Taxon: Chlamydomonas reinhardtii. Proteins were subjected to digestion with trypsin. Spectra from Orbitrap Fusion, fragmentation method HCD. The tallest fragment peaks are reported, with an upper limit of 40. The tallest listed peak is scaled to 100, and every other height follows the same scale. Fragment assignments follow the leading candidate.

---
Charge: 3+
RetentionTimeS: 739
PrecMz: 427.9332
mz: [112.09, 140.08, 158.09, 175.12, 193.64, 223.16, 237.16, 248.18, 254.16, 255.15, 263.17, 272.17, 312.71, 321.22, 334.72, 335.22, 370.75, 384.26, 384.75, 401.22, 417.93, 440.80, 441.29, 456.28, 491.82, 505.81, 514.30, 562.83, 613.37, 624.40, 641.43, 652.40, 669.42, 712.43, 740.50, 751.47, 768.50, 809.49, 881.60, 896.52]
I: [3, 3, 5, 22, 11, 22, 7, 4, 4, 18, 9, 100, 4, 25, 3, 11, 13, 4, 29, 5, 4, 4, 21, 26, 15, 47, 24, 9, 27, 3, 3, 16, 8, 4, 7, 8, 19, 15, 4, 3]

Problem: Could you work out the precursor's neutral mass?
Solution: M = (m/z − 1.00728) × 3 = 1280.778 Da.

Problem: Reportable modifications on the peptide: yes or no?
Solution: Yes. Present: a TMT 6/10/11-plex tag on the N-terminus.

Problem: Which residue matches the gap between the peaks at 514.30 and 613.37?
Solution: Difference 99.07, in line with valine (V) (residue mass 99.07).

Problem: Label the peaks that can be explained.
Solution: 112.09 is imm R-NH3; 158.09 is y1-NH3; 175.12 is y1; 193.64 is b1++; 237.16 is b2++; 254.16 is y2-H2O; 255.15 is y2-NH3; 272.17 is y2; 335.22 is b4++; 384.75 is b5++; 401.22 is y3; 441.29 is b6++; 456.28 is b2-NH3; 505.81 is b7++; 514.30 is y4; 613.37 is y5; 641.43 is a4; 652.40 is b4-NH3; 669.42 is b4; 712.43 is y6; 740.50 is a5; 751.47 is b5-NH3; 768.50 is b5; 809.49 is y7; 896.52 is y8

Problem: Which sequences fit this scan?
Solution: (+229.16)-RSPVVIEPR, probability 0.99

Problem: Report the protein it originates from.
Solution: Uncharacterized protein (CHLRE_18g750047v5, A0A2K3CNK7), residues 2861 to 2869; it is shared, with other genes numbering 1.

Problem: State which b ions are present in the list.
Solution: b1, b2, b4, b5, b6 and b7.